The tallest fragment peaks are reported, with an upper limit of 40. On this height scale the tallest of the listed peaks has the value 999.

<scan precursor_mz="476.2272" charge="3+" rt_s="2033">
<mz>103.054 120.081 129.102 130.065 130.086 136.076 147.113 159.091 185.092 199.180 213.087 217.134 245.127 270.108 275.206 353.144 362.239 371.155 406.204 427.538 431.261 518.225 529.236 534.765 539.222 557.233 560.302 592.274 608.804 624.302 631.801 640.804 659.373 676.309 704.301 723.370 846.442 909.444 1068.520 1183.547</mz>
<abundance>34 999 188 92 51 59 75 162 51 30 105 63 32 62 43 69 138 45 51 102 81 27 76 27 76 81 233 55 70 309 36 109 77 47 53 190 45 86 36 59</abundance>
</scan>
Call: FPDGTWVM(ox)DSKK (confidence 99%)
PTMs: oxidation on M8 | Chemical formula: C64H95N15O20S | Matched intensity: 74% | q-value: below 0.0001 | Taxon: Sordaria macrospora | Measured neutral mass: 1425.660 Da | Residues whose order the peaks leave open: F1-P2, D3-T5, M8-D9
Peak annotations: 147.11 (y1), 275.21 (y2), 362.24 (y3), 624.30 (y5), 723.37 (y6), 909.44 (y7), 245.13 (b2), 518.23 (b5), 704.30 (b6), 129.10 (y1-H2O), 130.09 (y1-NH3), 560.30 (y5-CH4SO), 659.37 (y6-CH4SO), 217.13 (a2), 676.31 (a6), 185.09 (PD-CO internal), 213.09 (PD internal), 270.11 (PDG internal), 371.16 (PDGT internal), 557.23 (PDGTW internal), 120.08 (imm. F), 159.09 (imm. W)

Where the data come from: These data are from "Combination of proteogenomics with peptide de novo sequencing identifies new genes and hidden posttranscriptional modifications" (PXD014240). Taxonomy: Sordaria macrospora. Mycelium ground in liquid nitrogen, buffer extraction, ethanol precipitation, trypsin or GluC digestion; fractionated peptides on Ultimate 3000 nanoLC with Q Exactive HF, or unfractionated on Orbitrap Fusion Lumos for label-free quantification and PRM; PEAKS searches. Recorded for this sample: strain: R19027 (wild type); genotype: wild type; genome: PRJNA391581; material: mycelium; time: 7 days; medium: BMM liquid medium; method: trypsin digestion, pH 8. The proteins underwent trypsin digestion.